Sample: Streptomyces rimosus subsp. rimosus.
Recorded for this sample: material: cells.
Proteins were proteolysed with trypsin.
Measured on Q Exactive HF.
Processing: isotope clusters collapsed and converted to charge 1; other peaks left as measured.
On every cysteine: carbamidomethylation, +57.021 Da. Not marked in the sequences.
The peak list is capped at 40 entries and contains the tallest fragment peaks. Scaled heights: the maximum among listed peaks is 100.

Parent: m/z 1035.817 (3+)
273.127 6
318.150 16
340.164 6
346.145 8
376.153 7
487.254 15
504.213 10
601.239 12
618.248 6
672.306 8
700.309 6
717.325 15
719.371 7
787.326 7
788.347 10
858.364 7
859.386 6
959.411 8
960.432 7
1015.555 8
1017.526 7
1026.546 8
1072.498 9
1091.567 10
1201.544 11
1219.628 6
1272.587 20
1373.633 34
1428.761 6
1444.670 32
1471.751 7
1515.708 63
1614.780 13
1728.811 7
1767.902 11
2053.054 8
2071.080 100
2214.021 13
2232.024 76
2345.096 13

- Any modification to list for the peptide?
  Modifications to report: none.

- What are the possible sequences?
  SVMVDASALPYDQNVAATAELTAWCHER - very high

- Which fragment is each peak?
    787.326 y5
  858.364 y6 +A
  959.411 y7 +T
  1072.498 y8 +L
  1201.544 y9 +E
  1272.587 y10 +A
  1373.633 y11 +T
  1444.670 y12 +A
  1515.708 y13 +A
  1614.780 y14 +V
  1728.811 y15 +N
  2232.024 y19
  2345.096 y20 +L
  318.150 b3 +SVM
  2214.021 y19-H2O
  672.306 b7-H2O
  346.145 int. MVD
  376.153 int. PYD
  504.213 int. PYDQ
  717.325 int. PYDQNV

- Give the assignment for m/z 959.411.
  m/z 959.411 = y7; the last 7 residues (TAWCHER), charge 1+.

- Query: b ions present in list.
  b3.

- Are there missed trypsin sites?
  None present.

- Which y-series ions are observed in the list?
  y5, y6, y7, y8, y9, y10, y11, y12, y13, y14, y15, y19 and y20.